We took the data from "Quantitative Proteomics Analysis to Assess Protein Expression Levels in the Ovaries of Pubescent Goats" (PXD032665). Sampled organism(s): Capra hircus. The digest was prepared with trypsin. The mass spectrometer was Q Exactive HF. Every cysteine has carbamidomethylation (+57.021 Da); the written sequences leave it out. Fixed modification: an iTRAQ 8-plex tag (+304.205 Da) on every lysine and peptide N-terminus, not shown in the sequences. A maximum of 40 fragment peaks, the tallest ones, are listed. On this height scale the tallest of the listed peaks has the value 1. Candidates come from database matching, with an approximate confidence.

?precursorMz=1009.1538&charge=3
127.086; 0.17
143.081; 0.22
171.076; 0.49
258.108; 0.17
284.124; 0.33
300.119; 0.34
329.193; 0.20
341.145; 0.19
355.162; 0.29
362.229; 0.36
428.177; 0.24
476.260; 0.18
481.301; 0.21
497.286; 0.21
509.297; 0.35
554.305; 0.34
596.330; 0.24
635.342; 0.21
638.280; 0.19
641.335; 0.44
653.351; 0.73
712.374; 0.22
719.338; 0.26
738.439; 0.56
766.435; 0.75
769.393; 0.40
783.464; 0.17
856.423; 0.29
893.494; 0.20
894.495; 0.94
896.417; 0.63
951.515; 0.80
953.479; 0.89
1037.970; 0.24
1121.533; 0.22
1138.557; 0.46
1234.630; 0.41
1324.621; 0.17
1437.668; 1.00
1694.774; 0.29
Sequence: GFSGLQGP[Oxidation]P[Oxidation]GPP[Oxidation]GSP[Oxidation]GEQGPSGASGPAGPR
Match probability: 0.70
Other possibilities: other (confidence 0.30)
Observed mass: 3024.440 Da
Explained peaks:
internal-GP[Oxidation]-CO 143.081
internal-GP[Oxidation] 171.076
internal-EQ 258.108
internal-GP[Oxidation]P[Oxidation] 284.124
internal-P[Oxidation]GE 300.119
y3 329.193
internal-GP[Oxidation]P[Oxidation]G 341.145
internal-PP[Oxidation]GS 355.162
b1 362.229
internal-P[Oxidation]GEQ 428.177
a2 481.301
y5 497.286
b2 509.297
y6 554.305
b3 596.330
b4-H2O 635.342
y7 641.335
b4 653.351
y8 712.374
y16++ 719.338
a5 738.439
b5 766.435
y9 769.393
y10 856.423
b6 894.495
y20++ 896.417
b7 951.515
y11 953.479
y23++ 1037.970
y13-NH3 1121.533
y13 1138.557
b10 1234.630
y15 1324.621
y16 1437.668
y19 1694.774